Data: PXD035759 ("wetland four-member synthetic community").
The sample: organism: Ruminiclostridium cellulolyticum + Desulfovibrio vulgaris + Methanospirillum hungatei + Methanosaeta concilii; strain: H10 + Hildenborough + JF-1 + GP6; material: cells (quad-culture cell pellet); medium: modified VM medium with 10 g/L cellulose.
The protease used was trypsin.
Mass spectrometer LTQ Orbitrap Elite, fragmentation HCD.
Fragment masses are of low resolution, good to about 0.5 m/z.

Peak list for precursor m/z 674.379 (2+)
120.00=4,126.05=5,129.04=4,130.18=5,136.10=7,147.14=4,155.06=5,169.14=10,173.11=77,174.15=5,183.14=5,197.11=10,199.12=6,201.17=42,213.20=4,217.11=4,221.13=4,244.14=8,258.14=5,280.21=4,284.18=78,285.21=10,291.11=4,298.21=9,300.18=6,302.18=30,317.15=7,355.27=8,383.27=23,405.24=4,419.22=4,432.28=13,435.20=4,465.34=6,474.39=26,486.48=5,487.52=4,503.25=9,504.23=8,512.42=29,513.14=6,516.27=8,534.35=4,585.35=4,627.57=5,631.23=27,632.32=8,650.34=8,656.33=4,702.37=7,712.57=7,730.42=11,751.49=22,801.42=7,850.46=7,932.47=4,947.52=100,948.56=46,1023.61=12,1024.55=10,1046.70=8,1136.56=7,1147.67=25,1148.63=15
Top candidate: TVTVPVTFADVAK (0.99)
PTMs: none | Elemental formula: C62H102N14O19 | Monoisotopic mass: 1346.7446 Da | Cleavages seen: 10 of 12 | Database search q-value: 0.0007 | Precursor neutral mass: 1346.743 Da | Stretches of unproven order: T1-V2, V11-A12
What each peak is:
120.00=4 [F immonium],126.05=5 [unknown],129.04=4 [y1-H2O],130.18=5 [y1-NH3],136.10=7 [unknown],147.14=4 [y1],155.06=5 [unknown],169.14=10 [unknown],173.11=77 [a2],174.15=5 [unknown],183.14=5 [b2-H2O],197.11=10 [unknown],199.12=6 [unknown],201.17=42 [b2],213.20=4 [unknown],217.11=4 [unknown],221.13=4 [unknown],244.14=8 [unknown],258.14=5 [unknown],280.21=4 [unknown],284.18=78 [b3-H2O],285.21=10 [unknown],291.11=4 [unknown],298.21=9 [unknown],300.18=6 [y3-NH3],302.18=30 [b3],317.15=7 [y3],355.27=8 [unknown],383.27=23 [b4-H2O],405.24=4 [unknown],419.22=4 [unknown],432.28=13 [y4],435.20=4 [unknown],465.34=6 [unknown],474.39=26 [y9^2],486.48=5 [unknown],487.52=4 [unknown],503.25=9 [y5],504.23=8 [unknown],512.42=29 [unknown],513.14=6 [unknown],516.27=8 [unknown],534.35=4 [unknown],585.35=4 [unknown],627.57=5 [unknown],631.23=27 [unknown],632.32=8 [unknown],650.34=8 [y6],656.33=4 [unknown],702.37=7 [unknown],712.57=7 [unknown],730.42=11 [unknown],751.49=22 [y7],801.42=7 [unknown],850.46=7 [y8],932.47=4 [unknown],947.52=100 [y9],948.56=46 [y9 isotope],1023.61=12 [unknown],1024.55=10 [unknown],1046.70=8 [y10],1136.56=7 [unknown],1147.67=25 [y11],1148.63=15 [y11 isotope]